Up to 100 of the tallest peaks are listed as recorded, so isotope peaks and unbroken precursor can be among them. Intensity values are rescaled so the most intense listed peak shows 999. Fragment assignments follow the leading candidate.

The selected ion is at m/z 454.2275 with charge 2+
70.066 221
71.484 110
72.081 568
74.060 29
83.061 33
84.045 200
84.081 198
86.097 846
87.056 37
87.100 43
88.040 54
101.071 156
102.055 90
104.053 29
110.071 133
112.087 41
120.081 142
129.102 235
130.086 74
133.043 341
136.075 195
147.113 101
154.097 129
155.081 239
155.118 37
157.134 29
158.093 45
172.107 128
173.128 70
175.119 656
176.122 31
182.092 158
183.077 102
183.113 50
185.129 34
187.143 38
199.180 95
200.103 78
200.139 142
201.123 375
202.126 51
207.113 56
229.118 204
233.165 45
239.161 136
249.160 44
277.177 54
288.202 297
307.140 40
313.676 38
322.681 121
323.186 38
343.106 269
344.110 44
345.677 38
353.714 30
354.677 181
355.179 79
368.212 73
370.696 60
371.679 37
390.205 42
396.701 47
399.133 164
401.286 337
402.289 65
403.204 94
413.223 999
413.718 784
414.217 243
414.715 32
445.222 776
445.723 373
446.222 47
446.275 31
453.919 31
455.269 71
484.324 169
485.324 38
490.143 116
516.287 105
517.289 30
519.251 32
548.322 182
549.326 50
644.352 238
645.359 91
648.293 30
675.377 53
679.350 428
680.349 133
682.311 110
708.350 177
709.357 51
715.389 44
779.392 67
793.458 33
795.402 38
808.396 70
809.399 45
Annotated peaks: y1 +R = 175.119, y2 +I = 288.202, y3 +L = 401.286, y4 +M(ox) = 548.322, y5 +C(cam) = 708.350, y5^2 = 354.677, y6 +A = 779.392, b2 +QA = 200.103, y1-NH3 = 158.093, y4-CH4SO = 484.324, y5-CH4SO = 644.352, y5-CH4SO^2 = 322.681, y6-CH4SO = 715.389, b2-H2O = 182.092, b2-NH3 = 183.077, b3-NH3 = 343.106, b4-NH3 = 490.143, a1 = 101.071, a2 = 172.107, parent-H2O^2 = 445.222, immonium Q-NH3 = 84.045, immonium L/I = 86.097, immonium M = 104.053, immonium R-NH3 = 112.087, immonium C(cam) = 133.043, immonium L/I isotope = 87.100, y1 isotope = 176.122, y5-CH4SO^2 isotope = 323.186, b3-NH3 isotope = 344.110, y5^2 isotope = 355.179, y3 isotope = 402.289, parent-H2O^2 isotope = 445.723, parent-H2O^2 2nd isotope = 446.222, y4-CH4SO isotope = 485.324, y4 isotope = 549.326, y5-CH4SO isotope = 645.359, y5 isotope = 709.357
Peptide matches:
* QAC(cam)M(ox)LIR, probability 99%
Modifications: carbamidomethylation on C3 and oxidation on M4
Chemical formula: C36H66N12O11S2
Calculated mass: 906.4415 Da
Precursor error: -1.2 ppm
Intensity explained: 46%
Backbone bonds with an ion: 6 of 6
Protein: Armadillo repeat-containing protein 6 (ARMC6, Q6NXE6)
Species: Homo sapiens
Observed mass: 906.440 Da
Residues whose order the peaks leave open: none

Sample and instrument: Source species: Homo sapiens. MS/MS acquired on Q Exactive.